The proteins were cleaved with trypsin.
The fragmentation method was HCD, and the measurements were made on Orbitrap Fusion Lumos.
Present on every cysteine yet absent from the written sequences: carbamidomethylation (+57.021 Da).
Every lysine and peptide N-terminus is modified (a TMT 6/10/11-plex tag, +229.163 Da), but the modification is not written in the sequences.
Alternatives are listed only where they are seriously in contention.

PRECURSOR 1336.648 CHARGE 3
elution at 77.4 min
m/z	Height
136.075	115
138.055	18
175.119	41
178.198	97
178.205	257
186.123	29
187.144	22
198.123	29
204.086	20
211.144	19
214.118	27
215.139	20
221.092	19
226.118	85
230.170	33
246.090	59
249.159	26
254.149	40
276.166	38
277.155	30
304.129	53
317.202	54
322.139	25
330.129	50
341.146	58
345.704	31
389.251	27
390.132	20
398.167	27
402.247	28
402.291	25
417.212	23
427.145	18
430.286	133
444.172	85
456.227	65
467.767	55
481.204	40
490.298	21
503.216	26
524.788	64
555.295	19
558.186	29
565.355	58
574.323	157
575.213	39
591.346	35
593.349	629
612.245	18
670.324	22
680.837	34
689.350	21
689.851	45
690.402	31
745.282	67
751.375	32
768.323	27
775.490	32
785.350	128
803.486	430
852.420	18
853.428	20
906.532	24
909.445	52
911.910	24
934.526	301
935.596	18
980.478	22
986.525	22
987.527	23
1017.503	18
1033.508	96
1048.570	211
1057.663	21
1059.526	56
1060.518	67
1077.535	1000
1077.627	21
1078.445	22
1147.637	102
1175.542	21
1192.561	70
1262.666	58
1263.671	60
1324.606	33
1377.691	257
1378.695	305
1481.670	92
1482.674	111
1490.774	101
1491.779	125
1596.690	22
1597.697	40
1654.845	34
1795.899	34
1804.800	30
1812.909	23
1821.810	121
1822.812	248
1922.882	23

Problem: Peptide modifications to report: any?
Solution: Nope.

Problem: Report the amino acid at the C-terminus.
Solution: Arginine (R)

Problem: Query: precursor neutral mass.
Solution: 4006.922 Da, which is the difference m/z − 1.00728 multiplied by 3.

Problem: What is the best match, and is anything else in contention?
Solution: SLYPLMNVDDLYGTLYVPQDGTMDPAGTCTTLTR
Certainty: 99%

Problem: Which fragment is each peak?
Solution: 136.075 immonium Y; 175.119 y1; 186.123 y3-H2O++; 187.144 TL-CO internal; 198.123 PQ-CO internal; 211.144 PL internal; 214.118 NV internal; 215.139 TL internal; 221.092 YG internal; 226.118 PQ internal; 230.170 intact tag; 246.090 MN internal; 249.159 LY-CO internal; 276.166 y2; 277.155 LY internal; 304.129 YGT-H2O internal; 317.202 b1; 322.139 YGT internal; 330.129 VDD internal; 341.146 PQD internal; 389.251 y3; 398.167 PQDG internal; 402.291 a2; 430.286 b2; 444.172 NVDD internal; 456.227 PLMN internal; 490.298 y4; 555.295 PLMNV internal; 565.355 a3; 574.323 y5-NH3; 591.346 y5; 593.349 b3; 670.324 PLMNVD internal; 690.402 b4; 751.375 y6; 775.490 a5; 803.486 b5; 852.420 y7; 906.532 a6; 909.445 y8; 934.526 b6; 980.478 y9; 1048.570 b7; 1059.526 y10-H2O; 1077.535 y10; 1147.637 b8; 1175.542 y11-NH3; 1192.561 y11; 1262.666 b9; 1263.671 b9 M+1; 1377.691 b10; 1378.695 b10 M+1; 1481.670 y14; 1482.674 y14 M+1; 1490.774 b11; 1491.779 b11 M+1; 1596.690 y15; 1597.697 y15 M+1; 1821.810 y17; 1822.812 y17 M+1

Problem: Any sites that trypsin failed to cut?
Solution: There are none.

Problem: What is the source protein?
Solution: Sarcosine dehydrogenase, mitochondrial (Sardh, Q99LB7), residues 190 to 223.

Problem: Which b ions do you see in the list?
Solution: b1, b2, b3, b4, b5, b6, b7, b8, b9, b10 and b11.

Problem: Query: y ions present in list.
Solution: y1, y2, y3, y4, y5, y6, y7, y8, y9, y10, y11, y14, y15 and y17.